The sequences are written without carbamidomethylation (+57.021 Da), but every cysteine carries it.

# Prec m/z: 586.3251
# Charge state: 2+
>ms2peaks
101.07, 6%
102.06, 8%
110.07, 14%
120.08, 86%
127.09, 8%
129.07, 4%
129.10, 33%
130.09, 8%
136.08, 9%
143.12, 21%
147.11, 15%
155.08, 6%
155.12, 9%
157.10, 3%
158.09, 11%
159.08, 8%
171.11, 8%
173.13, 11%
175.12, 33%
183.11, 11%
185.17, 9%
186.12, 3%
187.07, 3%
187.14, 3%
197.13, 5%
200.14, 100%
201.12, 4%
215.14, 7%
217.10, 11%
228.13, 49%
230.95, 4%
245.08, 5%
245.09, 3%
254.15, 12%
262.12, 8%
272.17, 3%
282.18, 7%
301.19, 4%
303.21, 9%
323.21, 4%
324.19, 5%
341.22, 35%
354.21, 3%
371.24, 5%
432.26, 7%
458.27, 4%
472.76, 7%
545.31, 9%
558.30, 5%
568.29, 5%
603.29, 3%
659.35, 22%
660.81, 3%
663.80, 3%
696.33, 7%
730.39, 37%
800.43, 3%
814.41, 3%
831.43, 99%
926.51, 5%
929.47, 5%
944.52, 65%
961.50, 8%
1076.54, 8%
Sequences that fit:
* NLLTANSSPVR (prob. 99%)
Modified residues: none | Chemical formula: C49H86N16O17 | Error: -0.0 ppm | Intensity explained: 55% | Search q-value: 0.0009 | Protein's organism: Mus musculus
Labelled peaks:
y1	175.12
y3	371.24
y4	458.27
y5	545.31
y6	659.35
y7	730.39
y8	831.43
y9	944.52
y9++	472.76
b2	228.13
b3	341.22
y1-NH3	158.09
y3-NH3	354.21
y8-NH3	814.41
y9-H2O	926.51
b3-H2O	323.21
b3-NH3	324.19
a2	200.14
internal LT-CO	187.14
internal PV	197.13
internal LT	215.14

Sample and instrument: Species sampled: Mus musculus. Proteins were proteolysed with trypsin. MS used: Q Exactive HF. Fragment m/z values are singly charged equivalents where a charge could be assigned, and as recorded otherwise.